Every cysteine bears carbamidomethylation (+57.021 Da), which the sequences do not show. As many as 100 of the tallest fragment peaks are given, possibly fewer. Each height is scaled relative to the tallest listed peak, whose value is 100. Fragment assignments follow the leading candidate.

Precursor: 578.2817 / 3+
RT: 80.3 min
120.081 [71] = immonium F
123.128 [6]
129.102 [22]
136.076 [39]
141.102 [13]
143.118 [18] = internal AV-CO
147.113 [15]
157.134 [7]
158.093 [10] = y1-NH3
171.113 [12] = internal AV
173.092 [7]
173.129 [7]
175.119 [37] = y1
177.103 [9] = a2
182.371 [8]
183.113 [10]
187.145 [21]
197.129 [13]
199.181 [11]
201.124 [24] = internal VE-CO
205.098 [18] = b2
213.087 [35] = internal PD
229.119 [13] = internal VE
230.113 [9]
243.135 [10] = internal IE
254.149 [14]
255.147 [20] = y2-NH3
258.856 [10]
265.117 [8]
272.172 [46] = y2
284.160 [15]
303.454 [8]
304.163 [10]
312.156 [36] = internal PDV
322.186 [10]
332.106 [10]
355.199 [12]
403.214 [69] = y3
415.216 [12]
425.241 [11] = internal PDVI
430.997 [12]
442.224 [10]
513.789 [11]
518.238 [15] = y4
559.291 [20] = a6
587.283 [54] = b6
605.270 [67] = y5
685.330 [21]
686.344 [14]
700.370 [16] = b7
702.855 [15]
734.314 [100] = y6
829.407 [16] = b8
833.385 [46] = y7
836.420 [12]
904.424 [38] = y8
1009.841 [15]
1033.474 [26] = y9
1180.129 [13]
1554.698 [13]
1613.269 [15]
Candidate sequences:
1) FGAPDVIEAVESDMPR, near certain
Modifications: none
Molecular formula: C75H117N19O26S
Theoretical neutral mass: 1731.8138 Da
Error: +5.5 ppm
Precursor neutral mass: 1731.823 Da
Stretches of unproven order: F1-G2, A3-V6

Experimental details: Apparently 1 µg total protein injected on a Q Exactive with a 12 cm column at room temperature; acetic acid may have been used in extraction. enzyme=trypsin. Fragmentation technique: HCD.